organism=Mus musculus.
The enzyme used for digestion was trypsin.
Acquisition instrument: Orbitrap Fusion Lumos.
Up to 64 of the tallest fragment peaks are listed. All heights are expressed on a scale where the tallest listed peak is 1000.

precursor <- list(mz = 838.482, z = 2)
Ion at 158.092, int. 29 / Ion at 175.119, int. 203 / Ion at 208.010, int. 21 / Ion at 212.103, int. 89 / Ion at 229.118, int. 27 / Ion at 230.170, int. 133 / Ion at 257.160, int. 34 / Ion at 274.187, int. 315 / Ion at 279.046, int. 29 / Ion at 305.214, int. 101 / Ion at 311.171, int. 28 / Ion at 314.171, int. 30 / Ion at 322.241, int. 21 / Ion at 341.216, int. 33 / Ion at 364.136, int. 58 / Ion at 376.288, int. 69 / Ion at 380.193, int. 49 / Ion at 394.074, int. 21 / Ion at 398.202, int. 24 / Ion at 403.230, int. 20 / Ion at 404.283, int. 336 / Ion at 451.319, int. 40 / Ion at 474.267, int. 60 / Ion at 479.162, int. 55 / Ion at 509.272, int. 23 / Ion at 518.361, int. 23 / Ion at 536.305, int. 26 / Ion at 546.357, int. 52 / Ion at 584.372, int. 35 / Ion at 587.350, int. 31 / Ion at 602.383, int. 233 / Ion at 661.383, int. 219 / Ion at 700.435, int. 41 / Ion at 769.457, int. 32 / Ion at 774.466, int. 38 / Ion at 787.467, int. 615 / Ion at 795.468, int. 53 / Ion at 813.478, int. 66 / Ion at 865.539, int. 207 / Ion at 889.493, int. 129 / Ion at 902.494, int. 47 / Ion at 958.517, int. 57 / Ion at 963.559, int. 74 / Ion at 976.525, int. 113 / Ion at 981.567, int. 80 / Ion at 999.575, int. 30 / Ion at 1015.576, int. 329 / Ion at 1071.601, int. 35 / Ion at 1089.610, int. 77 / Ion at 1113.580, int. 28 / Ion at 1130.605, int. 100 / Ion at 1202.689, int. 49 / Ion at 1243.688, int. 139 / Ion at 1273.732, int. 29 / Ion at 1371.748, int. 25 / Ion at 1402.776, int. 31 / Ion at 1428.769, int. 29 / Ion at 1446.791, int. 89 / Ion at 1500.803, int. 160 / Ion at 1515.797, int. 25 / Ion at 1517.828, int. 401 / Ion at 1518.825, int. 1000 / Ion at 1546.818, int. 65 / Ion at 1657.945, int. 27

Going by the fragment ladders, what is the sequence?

The precursor ion at m/z 838.482 carries charge 2+, so its neutral mass is 1674.949 Da.

y ladder, read from the C-terminal end, beginning with water plus a proton (19.018):
y1 175.119: +156.101 = R
y2 274.187: +99.068 = V
y3 403.230: +129.043 = E
y4 474.267: +71.037 = A
y5 587.350: +113.083 = L/I
y6 700.435: +113.085 = L/I
y7 787.467: +87.032 = S
y8 902.494: +115.027 = D
y9 1015.576: +113.082 = L/I
y10 1130.605: +115.029 = D
y11 1243.688: +113.083 = L/I
Final y -> MH+: 432.27 = Q with the terminal +304.21

Take a proton (1.007) as the start and read the b series from the N-terminus:
b2 546.357: +545.350 = a mass that would fit L/I + Q, after taking off the terminal +304.21
b3 661.383: +115.026 = D
b4 774.466: +113.083 = L/I
b5 889.493: +115.027 = D
b6 976.525: +87.032 = S
b7 1089.610: +113.085 = L/I
b8 1202.689: +113.079 = L/I
b9 1273.732: +71.043 = A
b10 1402.776: +129.044 = E
Gap between the last b ion and the whole peptide (MH+, less water): 255.17 = a mass that would fit R + V

The peptide that matches is (tmtpro)-QLDLDSILAEVR, with a calculated mass of 1674.948 Da. Note that the steps do not separate L from I.

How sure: very high, 99%
Explained peaks: [(787.467, "y7+"), (1015.576, "y9+"), (274.187, "y2+"), (661.383, "b3+"), (175.119, "y1+"), (1243.688, "y11+"), (889.493, "b5+"), (976.525, "b6+"), (305.214, "cleaved tag"), (1130.605, "y10+"), (1089.610, "b7+"), (474.267, "y4+"), (958.517, "b6-H2O+"), (546.357, "b2+"), (1202.689, "b8+"), (902.494, "y8+"), (700.435, "y6+"), (774.466, "b4+"), (1071.601, "b7-H2O+"), (257.160, "y2-NH3+"), (769.457, "y7-H2O+"), (587.350, "y5+"), (1402.776, "b10+"), (314.171, "internal LAE"), (1273.732, "b9+"), (158.092, "y1-NH3+"), (1113.580, "y10-NH3+"), (229.118, "internal LD"), (518.361, "a2+"), (403.230, "y3+")]